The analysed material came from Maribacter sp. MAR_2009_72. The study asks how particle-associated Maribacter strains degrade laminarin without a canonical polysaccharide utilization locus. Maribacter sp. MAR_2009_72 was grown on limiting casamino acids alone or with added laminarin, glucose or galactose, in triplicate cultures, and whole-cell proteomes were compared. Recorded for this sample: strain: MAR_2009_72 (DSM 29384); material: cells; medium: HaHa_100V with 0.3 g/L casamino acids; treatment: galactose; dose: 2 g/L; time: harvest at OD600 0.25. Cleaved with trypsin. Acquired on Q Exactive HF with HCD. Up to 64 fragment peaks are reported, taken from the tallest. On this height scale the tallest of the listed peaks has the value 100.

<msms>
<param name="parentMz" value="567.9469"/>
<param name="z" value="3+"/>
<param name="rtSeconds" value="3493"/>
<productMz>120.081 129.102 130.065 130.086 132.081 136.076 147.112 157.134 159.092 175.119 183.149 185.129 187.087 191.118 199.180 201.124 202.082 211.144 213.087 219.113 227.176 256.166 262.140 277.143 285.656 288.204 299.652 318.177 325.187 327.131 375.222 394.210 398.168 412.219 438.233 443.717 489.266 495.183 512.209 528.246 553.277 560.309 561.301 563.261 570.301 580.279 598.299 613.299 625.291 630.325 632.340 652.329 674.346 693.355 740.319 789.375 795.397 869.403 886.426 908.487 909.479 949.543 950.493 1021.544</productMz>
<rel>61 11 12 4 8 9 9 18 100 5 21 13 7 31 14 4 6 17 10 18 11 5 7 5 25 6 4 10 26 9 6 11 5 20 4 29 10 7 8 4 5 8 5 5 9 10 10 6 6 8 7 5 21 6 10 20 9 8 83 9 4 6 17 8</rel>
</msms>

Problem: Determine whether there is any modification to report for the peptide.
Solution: Negative.

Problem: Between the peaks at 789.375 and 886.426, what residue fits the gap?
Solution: With a residue mass of 97.053, proline (P) matches the gap of 97.051.

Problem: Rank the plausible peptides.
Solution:
- FAPLNSWPDNANLDK [almost certain]

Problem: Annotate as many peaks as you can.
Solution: 159.092 = immonium W, 886.426 = y8, 120.081 = immonium F, 191.118 = a2, 443.717 = y8^2+, 325.187 = int PLN, 183.149 = int PL-CO, 674.346 = y6, 412.219 = int PLNS, 789.375 = y7, 219.113 = b2, 211.144 = int PL, 129.102 = y1-H2O, 489.266 = y4, 598.299 = int PLNSW, 213.087 = int PD, 147.112 = y1, 327.131 = int PDN, 512.209 = int PDNAN, 560.309 = y5, 630.325 = b6, 869.403 = y8-NH3, 262.140 = y2, 375.222 = y3, 202.082 = int NS, 625.291 = int PDNANL, 613.299 = b6-NH3, 398.168 = int PDNA, 130.086 = y1-NH3, 528.246 = y9-NH3^2+